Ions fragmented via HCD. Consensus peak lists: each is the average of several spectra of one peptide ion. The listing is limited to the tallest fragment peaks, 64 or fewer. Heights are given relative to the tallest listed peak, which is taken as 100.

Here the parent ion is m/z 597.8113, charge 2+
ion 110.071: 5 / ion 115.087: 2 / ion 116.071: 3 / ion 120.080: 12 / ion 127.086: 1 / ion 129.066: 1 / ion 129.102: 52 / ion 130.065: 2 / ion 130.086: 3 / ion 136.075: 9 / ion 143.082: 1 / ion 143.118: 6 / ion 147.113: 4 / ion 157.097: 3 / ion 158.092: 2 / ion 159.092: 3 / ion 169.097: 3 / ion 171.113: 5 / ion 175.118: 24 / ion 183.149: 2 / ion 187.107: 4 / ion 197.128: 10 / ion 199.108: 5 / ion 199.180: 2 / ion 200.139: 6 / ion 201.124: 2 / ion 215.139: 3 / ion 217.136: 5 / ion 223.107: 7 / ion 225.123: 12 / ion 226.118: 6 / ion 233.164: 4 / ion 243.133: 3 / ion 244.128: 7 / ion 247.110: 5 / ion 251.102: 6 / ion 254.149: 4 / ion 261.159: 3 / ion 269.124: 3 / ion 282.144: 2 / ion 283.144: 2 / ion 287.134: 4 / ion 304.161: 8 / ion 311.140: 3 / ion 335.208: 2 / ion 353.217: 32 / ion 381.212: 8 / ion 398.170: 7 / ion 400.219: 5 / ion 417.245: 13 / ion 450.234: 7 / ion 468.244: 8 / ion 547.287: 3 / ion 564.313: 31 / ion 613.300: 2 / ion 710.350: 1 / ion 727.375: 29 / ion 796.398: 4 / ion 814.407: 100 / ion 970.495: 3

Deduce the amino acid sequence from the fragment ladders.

The precursor sits at m/z 597.8113 with charge 2+, so the neutral mass is 1193.608 Da.

y ladder (C-terminus first), start = water + proton (19.018):
y1 175.118: +156.100 = R
y2 304.161: +129.043 = E
y3 417.245: +113.084 = L/I
y4 564.313: +147.068 = F
y5 727.375: +163.062 = Y
y6 814.407: +87.032 = S
y ion 970.495: +156.088 = a mass that would fit R, or G + V
Last y ion to whole peptide (MH+): 224.12 = a stretch that the mass alone does not identify

The b series is read from the N-terminus and starts from a proton (1.007):
b ion 225.123: +224.116 = a stretch that the mass alone does not identify
b ion 282.144: +57.021 = G
b ion 381.212: +99.068 = V
b ion 468.244: +87.032 = S

Together the steps give [gap 224.116]GVSYFLER, with each open stretch written as its mass. Any L could be I.

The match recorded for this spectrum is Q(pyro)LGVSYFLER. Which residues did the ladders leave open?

- Q(pyro)L: calculated 224.116, observed 224.116
The whole peptide comes to 1193.608 Da, against 1193.608 measured.

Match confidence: 99%
Fragment assignments:
m/z 120.080: imm(F)
m/z 129.102: internal GV-CO
m/z 136.075: imm(Y)
m/z 143.118: internal LG-CO
m/z 157.097: internal GV
m/z 158.092: y1-NH3
m/z 169.097: internal VS-H2O
m/z 171.113: internal LG
m/z 175.118: y1
m/z 187.107: internal VS
m/z 197.128: a2
m/z 215.139: internal LE-CO
m/z 223.107: internal SY-CO
m/z 225.123: b2
m/z 226.118: internal GVS-H2O
m/z 233.164: internal FL-CO
m/z 243.133: internal LE
m/z 244.128: internal GVS
m/z 251.102: internal SY
m/z 254.149: a3
m/z 261.159: internal FL
m/z 282.144: b3
m/z 283.144: internal YF-CO
m/z 287.134: y2-NH3
m/z 304.161: y2
m/z 311.140: internal YF
m/z 353.217: a4
m/z 381.212: b4
m/z 398.170: internal SYF
m/z 400.219: y3-NH3
m/z 417.245: y3
m/z 450.234: b5-H2O
m/z 468.244: b5
m/z 547.287: y4-NH3
m/z 564.313: y4
m/z 613.300: b6-H2O
m/z 710.350: y5-NH3
m/z 727.375: y5
m/z 796.398: y6-H2O
m/z 814.407: y6
m/z 970.495: y8